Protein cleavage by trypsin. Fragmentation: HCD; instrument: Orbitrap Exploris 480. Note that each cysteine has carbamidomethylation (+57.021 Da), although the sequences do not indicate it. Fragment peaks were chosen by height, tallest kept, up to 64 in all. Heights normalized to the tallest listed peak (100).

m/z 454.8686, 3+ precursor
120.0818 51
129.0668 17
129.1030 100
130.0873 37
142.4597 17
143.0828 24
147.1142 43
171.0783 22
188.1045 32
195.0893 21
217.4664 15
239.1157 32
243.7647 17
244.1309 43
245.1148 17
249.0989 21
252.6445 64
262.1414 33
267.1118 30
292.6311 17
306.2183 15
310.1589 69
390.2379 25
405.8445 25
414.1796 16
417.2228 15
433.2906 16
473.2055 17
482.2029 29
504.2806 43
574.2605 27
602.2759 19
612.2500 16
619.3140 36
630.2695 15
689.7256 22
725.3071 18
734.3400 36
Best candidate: NTHEFDN[Deamidated]NKDK (fairly high, 85%); or NTHEFDNN[Deamidated]KDK (very low, 15%)
Too few site-determining ions to place the modification firmly.
Formula: C56H83N17O23
Calculated mass: 1361.5848 Da
Mass error: -0.6 ppm
Explained intensity: 75%
Cleavages seen: 8 of 10
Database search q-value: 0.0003
Precursor neutral mass: 1361.584 Da
What each peak is, taking the likeliest candidate:
120.0818 51 immonium F
129.0668 17 n/a
129.1030 100 y1-H2O+
130.0873 37 y1-NH3+
142.4597 17 n/a
143.0828 24 n/a
147.1142 43 y1+
171.0783 22 n/a
188.1045 32 a2+
195.0893 21 n/a
217.4664 15 n/a
239.1157 32 int. TH
243.7647 17 n/a
244.1309 43 y2-H2O+
245.1148 17 y2-NH3+
249.0989 21 int. HE-H2O
252.6445 64 y4++
262.1414 33 y2+
267.1118 30 int. HE
292.6311 17 n/a
306.2183 15 n/a
310.1589 69 y5++
390.2379 25 y3+
405.8445 25 n/a
414.1796 16 int. HEF
417.2228 15 n/a
433.2906 16 n/a
473.2055 17 int. DN[Deamidated]NK
482.2029 29 b4+
504.2806 43 y4+
574.2605 27 y9++
602.2759 19 y5-NH3+
612.2500 16 b5-NH3+
619.3140 36 y5+
630.2695 15 n/a
689.7256 22 n/a
725.3071 18 n/a
734.3400 36 y6+